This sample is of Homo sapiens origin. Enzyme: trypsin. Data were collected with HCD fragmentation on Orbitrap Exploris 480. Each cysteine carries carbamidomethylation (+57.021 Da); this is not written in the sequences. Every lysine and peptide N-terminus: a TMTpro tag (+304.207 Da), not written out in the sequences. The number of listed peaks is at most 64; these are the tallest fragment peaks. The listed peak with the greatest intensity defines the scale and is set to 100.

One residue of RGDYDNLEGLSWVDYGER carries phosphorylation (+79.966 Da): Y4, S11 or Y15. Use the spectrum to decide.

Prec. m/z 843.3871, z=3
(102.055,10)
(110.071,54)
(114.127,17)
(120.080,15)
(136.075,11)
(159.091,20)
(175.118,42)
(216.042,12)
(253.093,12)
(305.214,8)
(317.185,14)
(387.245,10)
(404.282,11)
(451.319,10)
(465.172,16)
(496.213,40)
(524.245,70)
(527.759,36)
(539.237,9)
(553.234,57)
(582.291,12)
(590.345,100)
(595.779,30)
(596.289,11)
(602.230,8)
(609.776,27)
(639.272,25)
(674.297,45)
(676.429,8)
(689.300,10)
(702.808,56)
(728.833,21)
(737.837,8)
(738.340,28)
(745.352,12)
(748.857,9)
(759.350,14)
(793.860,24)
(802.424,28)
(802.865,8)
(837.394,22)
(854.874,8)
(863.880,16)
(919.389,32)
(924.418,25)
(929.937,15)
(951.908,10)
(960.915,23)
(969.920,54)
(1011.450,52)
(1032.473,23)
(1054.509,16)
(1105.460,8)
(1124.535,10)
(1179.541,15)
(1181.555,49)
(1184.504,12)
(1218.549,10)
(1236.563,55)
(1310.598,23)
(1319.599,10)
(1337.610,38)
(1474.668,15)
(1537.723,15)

The peptide is RGDY[Phospho]DNLEGLSWVDYGER, with the modification on Y4. Placement on Y4 fits b6++ at 553.234, b9++ at 702.808 and y8 at 1011.450; placement on S11 does not. Compatible with y4 at 524.245, b6++ at 553.234 and b9++ at 702.808: Y4. Not compatible: Y15.

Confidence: secure, 99%
Interpreted peaks: 524.245 y4, 553.234 b6++, 702.808 b9++, 1011.450 y8, 1181.555 y10, 674.297 b8++, 175.118 y1, 496.213 b5++, 738.340 y6, 609.776 b7++, 924.418 y7, 639.272 y5, 793.860 b11-H2O++, 1310.598 y11, 159.091 imm W, 1537.723 y13, 759.350 b10++, 317.185 b3++, 216.042 imm Y(ph), 136.075 imm Y, 1218.549 b7, 102.055 imm E, 1124.535 y9, 1105.460 b6, 305.214 whole tag, 802.865 b11++